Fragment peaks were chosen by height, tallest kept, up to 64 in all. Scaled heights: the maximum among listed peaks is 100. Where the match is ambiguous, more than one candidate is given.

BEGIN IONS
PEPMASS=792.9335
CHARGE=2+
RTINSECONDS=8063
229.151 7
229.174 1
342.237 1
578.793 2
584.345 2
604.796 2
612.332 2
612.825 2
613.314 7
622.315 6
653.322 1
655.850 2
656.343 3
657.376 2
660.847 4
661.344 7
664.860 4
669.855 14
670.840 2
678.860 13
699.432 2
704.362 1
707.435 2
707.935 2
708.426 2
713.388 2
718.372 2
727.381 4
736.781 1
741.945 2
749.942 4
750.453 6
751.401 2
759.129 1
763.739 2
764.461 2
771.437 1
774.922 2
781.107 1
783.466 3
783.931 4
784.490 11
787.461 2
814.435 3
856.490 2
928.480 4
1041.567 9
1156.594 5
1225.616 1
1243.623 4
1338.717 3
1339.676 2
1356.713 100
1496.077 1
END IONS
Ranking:
1. SLNLRETNLDSLPL, 99%
Modifications: none; Calculated monoisotopic mass: 1583.8519 Da; Bond coverage: 9 of 13; Protein match: Vimentin (VIM, P08670); Position in protein: 420-433; Species: Homo sapiens; Neutral mass: 1583.852 Da
Explained peaks: 229.151 y2, 342.237 y3, 578.793 b10++, 584.345 b5, 613.314 b11-H2O++, 622.315 b11++, 657.376 y6, 669.855 b12-H2O++, 678.860 b12++, 713.388 b6, 718.372 b13-H2O++, 727.381 b13++, 771.437 y7, 783.931 prec-H2O++, 814.435 b7, 928.480 b8, 1041.567 b9, 1156.594 b10, 1225.616 b11-H2O, 1243.623 b11, 1338.717 b12-H2O, 1339.676 b12-NH3, 1356.713 b12

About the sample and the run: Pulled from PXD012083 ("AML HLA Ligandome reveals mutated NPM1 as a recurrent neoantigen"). Taxon: Homo sapiens. Sample conditions: material: peripheral blood mononuclear cells; clinical group: acute myeloid leukemia; extract: HLA-bound peptides (immunoprecipitation). No protease digestion was performed before the peptides were measured. Fragmentation type: CID.